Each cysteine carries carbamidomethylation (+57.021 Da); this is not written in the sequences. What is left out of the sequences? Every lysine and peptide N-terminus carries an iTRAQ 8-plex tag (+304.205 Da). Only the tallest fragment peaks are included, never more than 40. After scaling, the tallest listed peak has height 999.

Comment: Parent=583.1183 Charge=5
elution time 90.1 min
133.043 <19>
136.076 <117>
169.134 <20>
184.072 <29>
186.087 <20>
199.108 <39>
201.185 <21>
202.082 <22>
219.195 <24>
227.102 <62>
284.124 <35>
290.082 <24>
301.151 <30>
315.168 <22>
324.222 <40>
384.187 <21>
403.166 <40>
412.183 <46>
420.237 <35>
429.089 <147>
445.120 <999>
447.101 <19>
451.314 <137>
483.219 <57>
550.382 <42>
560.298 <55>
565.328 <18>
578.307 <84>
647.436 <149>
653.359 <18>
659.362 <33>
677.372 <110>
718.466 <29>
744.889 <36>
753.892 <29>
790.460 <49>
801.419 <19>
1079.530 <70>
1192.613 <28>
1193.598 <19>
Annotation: y1 +K at 451.31; y2 +V at 550.38; y3 +P at 647.44; y3++ at 324.22; y4 +A at 718.47; y8++ at 565.33; b1 +D at 420.24; b3 +GT at 578.31; b4 +V at 677.37; b5 +L at 790.46; b7 +CE at 1079.53; b8 +L at 1192.61; b3-H2O at 560.30; b4-H2O at 659.36; internal-PEG at 284.12; internal-INS at 315.17; internal-LCE at 403.17; internal-PEGQ at 412.18; internal-PEGQA at 483.22; C(cam) immonium at 133.04; Y immonium at 136.08; b8 isotope at 1193.60
ID: DGTVLCELINSLYPEGQAPVK (0.99)
Molecular formula: C115[13C]14H211N31[15N]2O40S
Calculated mass: 2910.5622 Da
Precursor mass error: -2.4 ppm
Share of listed intensity explained: 44%
Backbone bonds with an ion: 11 of 20

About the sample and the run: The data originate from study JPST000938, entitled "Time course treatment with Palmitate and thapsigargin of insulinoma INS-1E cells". Source organism: Rattus rattus. The sample: material: INS-1E insulinoma cells; strain: INS-1E. Protein cleavage by trypsin. Fragmentation by HCD; spectra measured on LTQ Orbitrap Velos.